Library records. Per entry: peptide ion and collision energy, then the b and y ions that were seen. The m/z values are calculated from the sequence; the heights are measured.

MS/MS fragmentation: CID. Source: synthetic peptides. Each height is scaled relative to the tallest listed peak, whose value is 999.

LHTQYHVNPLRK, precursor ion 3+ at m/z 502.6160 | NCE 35
147.1128	5	y(1)
251.1503	222	b(2)
257.1790	7	y(4)^2
303.2139	3	y(2)
314.2005	10	y(5)^2
322.1635	2	b(5)^2
352.1979	14	b(3)
363.7347	58	y(6)^2
390.6930	59	b(6)^2
416.2980	29	y(3)
432.2641	29	y(7)^2
440.2272	65	b(7)^2
480.2565	20	b(4)
513.3508	138	y(4)
513.7958	138	y(8)^2
577.8251	76	y(9)^2
602.3171	12	b(10)^2
627.3937	131	y(5)
628.3489	999	y(10)^2
643.3198	16	b(5)
680.3677	81	b(11)^2
696.8784	37	y(11)^2
726.4621	48	y(6)
780.3787	35	b(6)
863.5210	4	y(7)
879.4471	3	b(7)
993.4901	1	b(8)
1026.5844	5	y(8)
1090.5428	1	b(9)
1154.6429	1	y(9)

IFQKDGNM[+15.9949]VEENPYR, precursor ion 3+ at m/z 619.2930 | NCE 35
175.1190	3	y(1)
218.1212	6	y(3)^2
259.1603	6	b(4)^2
261.1598	130	b(2)
275.1426	8	y(4)^2
316.6738	2	b(5)^2
338.1823	8	y(2)
339.6639	5	y(5)^2
345.1845	3	b(6)^2
389.2183	74	b(3)
402.2060	4	b(7)^2
404.1852	24	y(6)^2
435.2350	216	y(3)
453.7194	34	y(7)^2
475.7237	211	b(8)^2
517.3133	60	b(4)
525.2579	239	b(9)^2
527.2371	66	y(8)^2
549.2780	168	y(4)
584.2586	231	y(9)^2
589.7792	242	b(10)^2
632.3402	16	b(5)
654.3005	112	b(11)^2
670.2828	41	y(11)^2
678.3206	233	y(5)
689.3617	19	b(6)
711.3219	160	b(12)^2
734.3303	236	y(12)^2
759.8483	8	b(13)^2
798.3596	999	y(13)^2
803.4046	24	b(7)
807.3632	437	y(6)
841.3799	19	b(14)^2
871.8938	220	y(14)^2
906.4316	102	y(7)
950.4400	41	b(8)
1049.5084	34	b(9)
1053.4669	1	y(8)
1178.5510	7	b(10)
1307.5936	5	b(11)
1339.5583	1	y(11)

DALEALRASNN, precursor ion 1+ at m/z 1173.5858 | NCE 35
405.1729	4	y(4)
429.1980	10	b(4)
500.2351	23	b(5)
561.2739	9	y(5)
613.3192	28	b(6)
674.3580	10	y(6)
745.3951	150	y(7)
769.4203	88	b(7)
840.4574	31	b(8)
874.4377	24	y(8)
927.4894	24	b(9)
1041.5323	506	b(10)
1058.5588	999	y(10)

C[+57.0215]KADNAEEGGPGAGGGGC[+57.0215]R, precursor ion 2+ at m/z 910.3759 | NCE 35
475.1969	139	b(4)
506.2140	267	y(5)
563.2355	88	y(6)
634.2726	333	y(7)
660.2770	44	b(6)
673.2811	201	y(15)^2
691.2940	104	y(8)
766.3132	200	y(17)^2
788.3468	764	y(9)
789.3196	374	b(7)
845.3683	481	y(10)
902.3897	902	y(11)
975.3836	129	b(9)
1031.4324	999	y(12)
1032.4052	153	b(10)
1160.4749	142	y(13)
1186.4794	122	b(12)
1231.5121	273	y(14)
1257.5165	210	b(13)
1314.5380	50	b(14)
1345.5549	336	y(15)
1460.5819	371	y(16)
1531.6190	583	y(17)

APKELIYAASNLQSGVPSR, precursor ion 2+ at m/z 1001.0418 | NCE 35
297.1921	6	b(3)
359.2037	340	y(3)
426.2347	27	b(4)
458.2722	27	y(4)
479.2592	2	y(9)^2
479.2738	2	b(9)^2
515.2936	66	y(5)
539.3188	54	b(5)
558.2938	4	y(11)^2
602.3256	177	y(6)
636.3533	4	b(12)^2
652.4028	226	b(6)
675.3441	4	y(13)^2
700.3826	8	b(13)^2
730.3842	151	y(7)
731.8860	16	y(14)^2
743.8986	5	b(14)^2
772.4094	7	b(15)^2
788.4281	10	y(15)^2
815.4662	254	b(7)
843.4683	102	y(8)
852.9494	18	y(16)^2
870.4700	26	b(17)^2
886.5033	291	b(8)
913.9860	9	b(18)^2
916.9969	279	y(17)^2
957.5112	596	y(9)
957.5404	596	b(9)
965.5233	51	y(18)^2
1044.5432	562	y(10)
1044.5724	562	b(10)
1115.5803	426	y(11)
1158.6154	74	b(11)
1186.6174	419	y(12)
1271.6995	151	b(12)
1349.6808	606	y(13)
1399.7579	172	b(13)
1462.7649	199	y(14)
1486.7900	88	b(14)
1543.8115	43	b(15)
1575.8489	67	y(15)
1642.8799	999	b(16)
1704.8915	64	y(16)
1739.9326	12	b(17)
1826.9647	27	b(18)
1832.9865	6	y(17)

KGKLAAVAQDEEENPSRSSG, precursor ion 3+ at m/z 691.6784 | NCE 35
214.1550	4	b(4)^2
247.1219	2	y(5)^2
250.1034	25	y(3)
285.1921	3	b(6)^2
295.6483	48	y(6)^2
314.2187	16	b(3)
334.7263	17	b(7)^2
352.6697	31	y(7)^2
370.2449	25	b(8)^2
406.2045	67	y(4)
417.1910	12	y(8)^2
427.3027	20	b(4)
434.2742	28	b(9)^2
481.7123	18	y(9)^2
491.7876	272	b(10)^2
493.2365	116	y(5)
498.3398	56	b(5)
546.2336	13	y(10)^2
556.3090	97	b(11)^2
569.3770	76	b(6)
590.2892	999	y(6)
620.8303	163	b(12)^2
667.7764	67	y(12)^2
668.4454	268	b(7)
685.3515	2	b(13)^2
703.2949	35	y(13)^2
704.3322	366	y(7)
739.4825	101	b(8)
742.3730	967	b(14)^2
752.8292	13	y(14)^2
788.3477	12	y(15)^2
790.8994	38	b(15)^2
823.8663	6	y(16)^2
833.3748	228	y(8)
834.4154	191	b(16)^2
867.5411	75	b(9)
880.4083	10	y(17)^2
912.4659	534	b(17)^2
944.4557	38	y(18)^2
955.9819	153	b(18)^2
962.4174	137	y(9)
982.5680	75	b(10)
999.4980	12	b(19)^2
1091.4600	83	y(10)
1111.6106	43	b(11)
1206.4869	67	y(11)
1240.6532	27	b(12)
1334.5455	6	y(12)
1369.6958	17	b(13)
1405.5826	10	y(13)
1483.7388	10	b(14)
1504.6510	1	y(14)

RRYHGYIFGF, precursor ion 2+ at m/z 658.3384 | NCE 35
223.1077	53	y(2)
313.2095	124	b(2)
335.6802	77	b(5)^2
370.1761	127	y(3)
417.2119	411	b(6)^2
473.7539	312	b(7)^2
476.2728	106	b(3)
483.2602	42	y(4)
502.2372	37	y(8)^2
547.2881	478	b(8)^2
575.7989	999	b(9)^2
580.2878	11	y(9)^2
613.3317	188	b(4)
670.3532	19	b(5)
703.3450	23	y(6)
833.4165	38	b(6)
840.4039	175	y(7)
946.5006	30	b(7)
1003.4672	112	y(8)
1093.5690	5	b(8)
1150.5905	11	b(9)
1159.5684	39	y(9)

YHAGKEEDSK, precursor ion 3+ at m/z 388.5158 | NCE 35
117.5761	1	y(2)^2
147.1128	32	y(1)
151.0684	1	b(2)^2
175.0895	15	y(3)^2
215.0977	6	b(4)^2
234.1448	554	y(2)
239.6108	8	y(4)^2
279.1452	15	b(5)^2
301.1295	413	b(2)
304.1321	15	y(5)^2
343.6665	47	b(6)^2
349.1718	29	y(3)
368.1796	66	y(6)^2
372.1666	129	b(3)
396.6903	32	y(7)^2
408.1878	32	b(7)^2
429.1881	168	b(4)
432.2089	590	y(8)^2
465.7012	999	b(8)^2
478.2144	55	y(4)
500.7383	239	y(9)^2
509.2173	48	b(9)^2
557.2831	38	b(5)
607.2570	32	y(5)
686.3256	4	b(6)
735.3519	16	y(6)
792.3734	4	y(7)
815.3682	1	b(7)
863.4105	1	y(8)

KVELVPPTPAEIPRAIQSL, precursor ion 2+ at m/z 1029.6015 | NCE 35
347.1925	1	y(3)
357.2133	10	b(3)
460.2766	1	y(4)
470.2973	14	b(4)
481.2895	1	b(9)^2
531.3137	1	y(5)
549.3193	1	y(10)^2
569.3657	298	b(5)
581.3293	1	b(11)^2
597.8457	5	y(11)^2
648.3695	2	y(12)^2
666.4185	13	b(6)
686.3978	1	b(13)^2
687.4148	3	y(6)
696.8959	4	y(13)^2
745.4223	370	y(14)^2
763.4713	2	b(7)
764.4483	3	b(14)^2
784.4676	45	y(7)
794.9565	4	y(15)^2
851.4985	2	y(16)^2
856.5089	17	b(16)^2
864.5189	29	b(8)
897.5516	34	y(8)
920.5382	38	b(17)^2
961.5717	1	b(9)
964.0542	35	b(18)^2
1032.6088	1	b(10)
1097.6313	3	y(10)
1161.6514	16	b(11)
1194.6841	66	y(11)
1274.7355	19	b(12)
1295.7318	23	y(12)
1371.7882	1	b(13)
1392.7845	41	y(13)
1489.8373	999	y(14)
1527.8893	1	b(14)
1588.9058	27	y(15)
1598.9265	1	b(15)
1701.9897	9	y(16)
1712.0105	1	b(16)
1831.0323	2	y(17)
1927.1011	1	b(18)
1930.1008	1	y(18)

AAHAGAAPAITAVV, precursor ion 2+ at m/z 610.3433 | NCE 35
217.1547	17	y(2)
275.6403	1	b(7)^2
280.1404	1	b(3)
288.1918	2	y(3)
324.1666	1	b(8)^2
351.1775	1	b(4)
359.6852	1	b(9)^2
389.2395	14	y(4)
408.1990	2	b(5)
416.2272	5	b(10)^2
466.7511	35	b(11)^2
479.2361	19	b(6)
502.2696	362	b(12)^2
502.3235	362	y(5)
539.3062	2	y(12)^2
550.2732	22	b(7)
551.8038	999	b(13)^2
573.3607	2	y(6)
574.8248	1	y(13)^2
647.3260	1	b(8)
670.4134	16	y(7)
718.3631	9	b(9)
741.4505	4	y(8)
812.4876	1	y(9)
831.4471	52	b(10)
869.5091	1	y(10)
932.4948	17	b(11)
940.5462	1	y(11)
1003.5320	89	b(12)
1077.6051	1	y(12)
1102.6003	3	b(13)

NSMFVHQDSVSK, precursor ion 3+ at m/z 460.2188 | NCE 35
147.1128	7	y(1)
167.1103	1	y(3)^2
202.0822	94	b(2)
234.1448	6	y(2)
268.1397	1	y(5)^2
332.1690	8	y(6)^2
333.1227	49	b(3)
333.2133	49	y(3)
358.6629	11	b(6)^2
400.6985	76	y(7)^2
420.2453	18	y(4)
422.6922	34	b(7)^2
450.2327	183	y(8)^2
480.1911	19	b(4)
480.2056	19	b(8)^2
523.7216	551	b(9)^2
523.7669	551	y(9)^2
535.2722	10	y(5)
573.2559	8	b(10)^2
579.2595	9	b(5)
589.2872	999	y(10)^2
616.7719	27	b(11)^2
632.8032	148	y(11)^2
663.3308	23	y(6)
716.3185	5	b(6)
800.3897	6	y(7)
899.4581	1	y(8)
1046.4360	1	b(9)
1046.5265	1	y(9)

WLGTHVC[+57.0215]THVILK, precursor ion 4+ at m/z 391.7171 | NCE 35
147.1128	78	y(1)
187.1441	55	y(3)^2
236.6783	50	y(4)^2
260.1969	49	y(2)
298.1530	15	b(5)^2
300.1707	75	b(2)
305.2078	27	y(5)^2
323.8565	30	y(8)^3
355.7316	92	y(6)^2
357.1921	17	b(3)
364.8396	136	b(9)^3
369.5428	76	y(9)^3
373.2809	460	y(3)
397.8625	16	b(10)^3
403.2254	38	y(10)^3
422.2325	999	y(11)^3
427.7025	26	b(7)^2
435.5571	111	b(11)^3
435.7469	111	y(7)^2
458.2398	22	b(4)
459.9272	938	y(12)^3
472.3493	139	y(4)
485.2811	134	y(8)^2
546.7558	33	b(9)^2
595.2987	6	b(5)
596.2900	11	b(10)^2
604.3344	23	y(10)^2
609.4083	13	y(5)
632.8452	45	y(11)^2
652.8320	15	b(11)^2
689.3872	2	y(12)^2
694.3671	2	b(6)
710.4559	12	y(6)
870.4866	3	y(7)
955.4454	1	b(8)
969.5550	2	y(8)

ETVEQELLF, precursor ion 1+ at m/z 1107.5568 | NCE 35
330.1660	2	b(3)
392.2544	3	y(3)
459.2086	8	b(4)
521.2970	4	y(4)
587.2672	26	b(5)
649.3555	40	y(5)
716.3098	51	b(6)
778.3981	66	y(6)
829.3938	348	b(7)
877.4666	23	y(7)
942.4778	999	b(8)
978.5142	2	y(8)

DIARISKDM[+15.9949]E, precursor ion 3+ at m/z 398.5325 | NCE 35
148.0604	6	y(1)
229.1183	83	b(2)
269.6125	1	y(4)^2
285.1739	4	b(5)^2
295.0958	1	y(2)
300.1554	2	b(3)
313.1285	3	y(5)^2
328.6899	4	b(6)^2
369.6706	3	y(6)^2
392.7374	1	b(7)^2
410.1228	2	y(3)
447.7211	13	y(7)^2
450.2509	2	b(8)^2
456.2565	5	b(4)
483.2397	999	y(8)^2
523.7686	9	b(9)^2
538.2177	4	y(4)
539.7817	5	y(9)^2
569.3406	3	b(5)
625.2498	8	y(5)
656.3726	1	b(6)
738.3339	1	y(6)
784.4676	1	b(7)
899.4945	1	b(8)